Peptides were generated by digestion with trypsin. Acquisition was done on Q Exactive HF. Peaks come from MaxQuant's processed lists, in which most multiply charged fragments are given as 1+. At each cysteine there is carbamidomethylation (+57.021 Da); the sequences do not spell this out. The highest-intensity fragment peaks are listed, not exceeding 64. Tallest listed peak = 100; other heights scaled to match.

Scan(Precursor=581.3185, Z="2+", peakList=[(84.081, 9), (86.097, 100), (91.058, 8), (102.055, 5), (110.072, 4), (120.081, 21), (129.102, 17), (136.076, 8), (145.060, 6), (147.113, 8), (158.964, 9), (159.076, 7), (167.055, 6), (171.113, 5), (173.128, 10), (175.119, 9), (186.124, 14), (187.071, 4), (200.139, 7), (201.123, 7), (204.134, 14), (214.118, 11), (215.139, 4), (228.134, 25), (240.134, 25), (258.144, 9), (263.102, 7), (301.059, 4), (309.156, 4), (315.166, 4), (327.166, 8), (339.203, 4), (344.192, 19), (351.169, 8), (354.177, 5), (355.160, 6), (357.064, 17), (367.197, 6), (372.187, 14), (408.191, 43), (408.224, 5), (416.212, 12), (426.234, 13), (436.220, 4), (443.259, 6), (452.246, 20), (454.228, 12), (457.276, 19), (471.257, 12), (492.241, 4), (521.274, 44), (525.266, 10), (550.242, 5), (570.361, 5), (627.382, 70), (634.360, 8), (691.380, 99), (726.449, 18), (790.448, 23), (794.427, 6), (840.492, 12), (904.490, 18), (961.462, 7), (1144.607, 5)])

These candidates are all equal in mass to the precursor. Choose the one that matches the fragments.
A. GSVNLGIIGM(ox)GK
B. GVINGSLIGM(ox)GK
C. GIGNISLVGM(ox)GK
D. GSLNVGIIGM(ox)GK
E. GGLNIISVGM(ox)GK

Choice D, GSLNVGIIGM(ox)GK. Matched b and y fragment ions: 9 for A, 6 for B, 7 for C, 13 for D and 6 for E.

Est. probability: 99%
Identified fragments:
ion	m/z
imm(K-NH3)	84.081
imm(L/I)	86.097
y(1)-H2O	129.102
b(2)	145.060
y(1)	147.113
internal GI	171.113
internal SL-CO	173.128
y(2)-H2O	186.124
internal LN-CO	200.139
internal SL	201.123
y(2)	204.134
internal NV	214.118
internal LN	228.134
b(3)-H2O	240.134
b(3)	258.144
internal SLN	315.166
a(4)	344.192
y(3)	351.169
b(4)-H2O	354.177
b(4)-NH3	355.160
b(4)	372.187
y(4)	408.191
a(5)	443.259
b(5)-NH3	454.228
y(5)-CH4SO	457.276
b(5)	471.257
y(5)	521.274
y(6)-CH4SO	570.361
y(7)-CH4SO	627.382
y(6)	634.360
y(7)	691.380
y(8)-CH4SO	726.449
y(8)	790.448
y(9)-CH4SO	840.492
y(9)	904.490